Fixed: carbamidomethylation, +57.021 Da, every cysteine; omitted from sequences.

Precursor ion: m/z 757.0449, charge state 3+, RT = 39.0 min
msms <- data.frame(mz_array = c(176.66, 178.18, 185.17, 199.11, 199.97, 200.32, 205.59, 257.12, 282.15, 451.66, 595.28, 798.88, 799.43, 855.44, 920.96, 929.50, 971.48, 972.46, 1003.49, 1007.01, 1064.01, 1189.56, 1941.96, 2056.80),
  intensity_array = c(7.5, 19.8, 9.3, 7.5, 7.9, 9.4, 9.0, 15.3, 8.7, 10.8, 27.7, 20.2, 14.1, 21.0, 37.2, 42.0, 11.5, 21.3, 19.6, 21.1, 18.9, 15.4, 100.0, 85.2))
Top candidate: AANATMINTHQINVDQISAEK [fairly high]
Mods: none; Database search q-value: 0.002; Organism: Drosophila melanogaster; Precursor neutral mass: 2268.113 Da
Fragment matches: {"1941.96": "y_17", "920.96": "y_16^2+", "1007.01": "y_18^2+", "855.44": "y_15^2+", "1003.49": "y_9", "257.12": "b_3", "971.48": "y_17^2+"}

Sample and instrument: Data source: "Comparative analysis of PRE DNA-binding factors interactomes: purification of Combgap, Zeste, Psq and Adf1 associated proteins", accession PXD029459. Sampled organism(s): Drosophila melanogaster. The sample: strain: S2 cells; material: nuclear extract; extract: immunoprecipitation eluate. Protease: trypsin. These spectra were measured on Orbitrap Fusion Lumos.